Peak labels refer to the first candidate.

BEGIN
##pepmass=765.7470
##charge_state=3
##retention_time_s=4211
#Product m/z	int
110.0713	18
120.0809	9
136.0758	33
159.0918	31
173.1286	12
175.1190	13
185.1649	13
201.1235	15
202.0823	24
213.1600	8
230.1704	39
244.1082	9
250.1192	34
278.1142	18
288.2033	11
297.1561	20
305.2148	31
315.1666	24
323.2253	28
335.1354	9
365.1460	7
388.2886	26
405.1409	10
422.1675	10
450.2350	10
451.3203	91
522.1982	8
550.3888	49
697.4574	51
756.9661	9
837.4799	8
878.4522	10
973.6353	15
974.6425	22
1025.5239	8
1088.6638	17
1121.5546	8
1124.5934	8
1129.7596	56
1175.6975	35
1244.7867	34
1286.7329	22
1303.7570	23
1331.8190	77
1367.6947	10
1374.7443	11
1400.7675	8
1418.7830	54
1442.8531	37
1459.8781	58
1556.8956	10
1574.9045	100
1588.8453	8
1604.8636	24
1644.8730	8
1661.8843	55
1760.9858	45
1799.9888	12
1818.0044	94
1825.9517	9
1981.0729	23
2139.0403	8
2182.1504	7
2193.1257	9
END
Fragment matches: 120.0809 = imm F; 136.0758 = imm Y; 159.0918 = imm W; 173.1286 = a2; 201.1235 = b2; 202.0823 = int SN; 244.1082 = int GW; 250.1192 = int NY-CO; 278.1142 = int NY; 297.1561 = b3-H2O; 305.2148 = whole tag; 315.1666 = b3; 335.1354 = int NYG; 365.1460 = int SNY; 422.1675 = int SNYG; 451.3203 = y1; 522.1982 = int YGWD; 550.3888 = y2; 697.4574 = y3; 1129.7596 = y4; 1244.7867 = y5; 1331.8190 = y6; 1442.8531 = y7-NH3; 1459.8781 = y7; 1556.8956 = y8-H2O; 1574.9045 = y8; 1760.9858 = y9; 1799.9888 = y10-H2O; 1818.0044 = y10; 1981.0729 = y11; 2182.1504 = y13
Rank 1: ISNYGWDQSDK(tmtpro)FVK(tmtpro)
Match probability: 99%
Competing matches: none close
Calculated monoisotopic mass: 2294.2192 Da | Explained intensity: 65% | Bond coverage: 13 of 13 | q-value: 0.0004 | Protein: Calcyclin-binding protein (Cacybp, Q6AYK6) | Precursor neutral mass: 2294.219 Da | Stretches of unproven order: none

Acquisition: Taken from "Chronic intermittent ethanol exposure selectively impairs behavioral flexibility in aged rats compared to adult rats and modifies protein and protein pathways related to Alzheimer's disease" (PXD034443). The origin of the sample is Rattus norvegicus. Sample conditions: material: hippocampus; time: young adult (8 weeks old at start); tmt mix: ethanol gavage and water gavage rats; fraction: 4. The proteins underwent trypsin digestion. Measurements were performed with Q Exactive HF as the instrument.